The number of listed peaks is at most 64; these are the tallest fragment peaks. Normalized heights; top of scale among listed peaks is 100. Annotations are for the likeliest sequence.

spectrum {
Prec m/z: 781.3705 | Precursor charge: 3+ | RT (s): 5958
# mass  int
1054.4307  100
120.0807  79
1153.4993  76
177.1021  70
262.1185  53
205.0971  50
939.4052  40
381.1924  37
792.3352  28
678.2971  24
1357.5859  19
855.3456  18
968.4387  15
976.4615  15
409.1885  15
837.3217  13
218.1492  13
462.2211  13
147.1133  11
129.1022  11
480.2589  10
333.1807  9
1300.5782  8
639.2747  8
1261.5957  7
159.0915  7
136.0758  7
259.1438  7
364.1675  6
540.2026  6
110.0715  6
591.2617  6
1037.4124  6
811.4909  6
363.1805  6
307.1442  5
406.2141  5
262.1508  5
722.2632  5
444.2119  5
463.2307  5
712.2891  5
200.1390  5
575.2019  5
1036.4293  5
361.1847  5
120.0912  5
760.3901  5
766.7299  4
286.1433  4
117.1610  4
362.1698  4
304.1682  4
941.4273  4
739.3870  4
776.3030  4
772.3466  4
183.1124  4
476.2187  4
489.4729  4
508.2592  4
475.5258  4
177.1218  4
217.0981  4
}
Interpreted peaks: 147.1133 y1; 760.3901 y6; 976.4615 y8; 1261.5957 y11; 540.2026 b4; 639.2747 b5; 855.3456 b7; 968.4387 b8; 129.1022 y1-H2O; 110.0715 immonium H
Potential peptides:
* [+57.0215]-SEHEVSEIIDGLSEQENLEK 20%
* SEH[+57.0215]EVSEIIDGLSEQENLEK 10%
* something else 70%
Measured neutral mass: 2341.090 Da

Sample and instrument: This sample is of Mus musculus origin. Conditions of this sample: strain: Flp-In T-REx 293; material: cells; genotype: TBLR1 knockout; treatment: bait: wild-type TBLR1-mCherry. Proteins were cut into peptides with trypsin. Fragmentation | HCD.